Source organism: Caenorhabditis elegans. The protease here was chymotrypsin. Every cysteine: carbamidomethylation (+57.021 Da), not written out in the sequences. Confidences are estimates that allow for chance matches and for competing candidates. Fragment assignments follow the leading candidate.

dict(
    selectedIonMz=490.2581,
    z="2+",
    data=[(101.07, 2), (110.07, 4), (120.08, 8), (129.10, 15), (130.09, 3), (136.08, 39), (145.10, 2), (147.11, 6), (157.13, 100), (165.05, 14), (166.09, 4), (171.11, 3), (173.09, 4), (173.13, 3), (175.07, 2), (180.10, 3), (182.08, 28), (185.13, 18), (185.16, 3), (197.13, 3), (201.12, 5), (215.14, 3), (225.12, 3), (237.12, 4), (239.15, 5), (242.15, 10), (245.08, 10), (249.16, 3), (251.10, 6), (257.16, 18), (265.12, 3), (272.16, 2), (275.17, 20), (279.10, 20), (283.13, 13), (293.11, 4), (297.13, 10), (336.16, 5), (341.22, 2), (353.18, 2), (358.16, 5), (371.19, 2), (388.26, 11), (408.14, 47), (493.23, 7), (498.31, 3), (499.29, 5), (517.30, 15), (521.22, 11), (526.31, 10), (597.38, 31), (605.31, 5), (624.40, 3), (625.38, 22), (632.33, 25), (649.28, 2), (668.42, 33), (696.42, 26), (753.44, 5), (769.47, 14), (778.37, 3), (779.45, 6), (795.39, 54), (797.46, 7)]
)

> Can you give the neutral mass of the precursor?
Multiplying (m/z − 1.00728) by 2 gives a neutral mass of 978.502 Da.

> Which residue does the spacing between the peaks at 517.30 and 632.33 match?
Observed 115.03, residue mass 115.03, matched to aspartate (D).

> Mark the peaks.
101.07 Q immonium; 129.10 y1-H2O; 130.09 y1-NH3; 136.08 Y immonium; 147.11 y1; 157.13 a2; 185.13 b2; 257.16 y2-H2O; 275.17 y2; 353.18 internal EIQ-H2O; 358.16 internal DEI; 371.19 internal EIQ; 388.26 y3; 408.14 internal YDE; 499.29 y4-H2O; 517.30 y4; 521.22 internal IYDE; 632.33 y5; 778.37 y6-NH3; 795.39 y6

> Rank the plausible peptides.
AIYDEIQK
Posterior probability: 99%

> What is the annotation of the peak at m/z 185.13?
The ion observed at m/z 185.13 is b2. It represents the first 2 residues (AI), charge 1+.

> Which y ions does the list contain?
y1, y2, y3, y4, y5 and y6.